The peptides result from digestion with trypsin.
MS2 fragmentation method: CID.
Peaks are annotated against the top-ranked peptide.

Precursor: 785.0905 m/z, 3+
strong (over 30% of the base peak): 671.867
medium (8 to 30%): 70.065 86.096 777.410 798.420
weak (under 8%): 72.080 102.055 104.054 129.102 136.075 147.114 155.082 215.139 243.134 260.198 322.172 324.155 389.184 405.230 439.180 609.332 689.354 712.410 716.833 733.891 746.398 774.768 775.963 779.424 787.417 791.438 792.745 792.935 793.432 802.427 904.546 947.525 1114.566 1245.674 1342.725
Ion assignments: 147.114 (y1 +K) | 260.198 (y2 +L) | 947.525 (y18^2) | 155.082 (b2 +PG) | 389.184 (b4 +YA) | 746.398 (b15^2) | 129.102 (y1-H2O) | 779.424 (p-NH3^3) | 70.065 (imm(P)) | 72.080 (imm(V)) | 86.096 (imm(L/I)) | 102.055 (imm(E)) | 104.054 (imm(M)) | 136.075 (imm(Y))
Ranked matches:
1. PGYAAGASELPLKVHETAVMALK, fair